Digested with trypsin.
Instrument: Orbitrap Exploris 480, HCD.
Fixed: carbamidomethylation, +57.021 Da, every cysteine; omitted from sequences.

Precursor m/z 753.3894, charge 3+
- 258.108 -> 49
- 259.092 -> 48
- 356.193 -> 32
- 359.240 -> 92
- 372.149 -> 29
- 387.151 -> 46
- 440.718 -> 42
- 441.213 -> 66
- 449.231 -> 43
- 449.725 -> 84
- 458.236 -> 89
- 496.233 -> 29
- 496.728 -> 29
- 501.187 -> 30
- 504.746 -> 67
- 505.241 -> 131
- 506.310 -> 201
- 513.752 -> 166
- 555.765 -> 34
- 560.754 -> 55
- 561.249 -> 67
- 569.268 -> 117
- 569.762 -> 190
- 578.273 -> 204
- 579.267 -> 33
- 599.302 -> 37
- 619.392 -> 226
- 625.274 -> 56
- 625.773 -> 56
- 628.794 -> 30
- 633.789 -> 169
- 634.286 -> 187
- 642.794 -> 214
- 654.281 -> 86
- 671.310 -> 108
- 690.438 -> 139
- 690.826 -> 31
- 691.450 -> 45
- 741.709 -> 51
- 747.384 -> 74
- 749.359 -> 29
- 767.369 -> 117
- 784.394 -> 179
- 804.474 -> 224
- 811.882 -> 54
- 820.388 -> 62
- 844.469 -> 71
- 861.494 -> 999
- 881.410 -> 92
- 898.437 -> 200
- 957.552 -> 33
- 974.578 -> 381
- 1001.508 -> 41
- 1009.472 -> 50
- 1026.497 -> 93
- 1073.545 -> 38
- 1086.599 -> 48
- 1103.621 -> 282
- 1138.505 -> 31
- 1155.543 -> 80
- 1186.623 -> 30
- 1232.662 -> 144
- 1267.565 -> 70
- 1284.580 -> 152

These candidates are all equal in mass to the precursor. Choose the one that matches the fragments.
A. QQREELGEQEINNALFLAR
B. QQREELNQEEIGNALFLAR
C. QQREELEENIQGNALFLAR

B fits best. Matches among the b and y ions: 9 for A, 19 for B and 10 for C.

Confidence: confident
Annotation: 258.108 = int. QE; 259.092 = int. EE; 356.193 = int. LNQ; 359.240 = y3+; 372.149 = int. NQE; 387.151 = int. QEE; 440.718 = b7-H2O++; 441.213 = b7-NH3++; 449.725 = b7++; 504.746 = b8-H2O++; 505.241 = b8-NH3++; 506.310 = y4+; 513.752 = b8++; 569.268 = b9-H2O++; 569.762 = b9-NH3++; 578.273 = b9++; 619.392 = y5+; 633.789 = b10-H2O++; 634.286 = b10-NH3++; 642.794 = b10++; 654.281 = b5-NH3+; 671.310 = b5+; 690.826 = b11-NH3++; 747.384 = precursor-H2O+++; 767.369 = b6-NH3+; 784.394 = b6+; 804.474 = y7+; 820.388 = b14++; 844.469 = y8-NH3+; 861.494 = y8+; 881.410 = b7-NH3+; 898.437 = b7+; 957.552 = y9-NH3+; 974.578 = y9+; 1009.472 = b8-NH3+; 1026.497 = b8+; 1086.599 = y10-NH3+; 1103.621 = y10+; 1138.505 = b9-NH3+; 1155.543 = b9+; 1232.662 = y11+; 1267.565 = b10-NH3+; 1284.580 = b10+